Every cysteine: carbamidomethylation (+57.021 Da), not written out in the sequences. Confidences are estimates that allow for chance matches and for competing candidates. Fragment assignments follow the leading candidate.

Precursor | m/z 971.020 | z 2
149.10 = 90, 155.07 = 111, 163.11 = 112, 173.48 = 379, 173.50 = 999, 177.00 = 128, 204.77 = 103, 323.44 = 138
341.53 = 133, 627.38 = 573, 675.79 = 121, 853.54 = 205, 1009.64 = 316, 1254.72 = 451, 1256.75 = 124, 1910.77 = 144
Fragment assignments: y_5 at 627.38 | y_7 +LL at 853.54 | y_9 +GV at 1009.64 | y_12 +GGM at 1254.72
Likeliest peptide: DVVNCVGGMGVLLPLLER (possible)
Neutral mass: 1940.025 Da

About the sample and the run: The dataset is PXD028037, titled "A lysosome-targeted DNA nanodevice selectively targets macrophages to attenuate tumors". The sample was taken from Mus musculus. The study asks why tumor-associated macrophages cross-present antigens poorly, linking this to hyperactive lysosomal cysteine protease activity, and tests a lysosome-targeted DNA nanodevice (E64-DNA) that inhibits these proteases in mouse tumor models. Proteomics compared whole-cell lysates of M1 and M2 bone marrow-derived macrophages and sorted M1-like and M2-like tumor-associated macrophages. Proteins were digested with trypsin. Acquisition details: instrument Orbitrap Fusion Lumos, fragmentation HCD.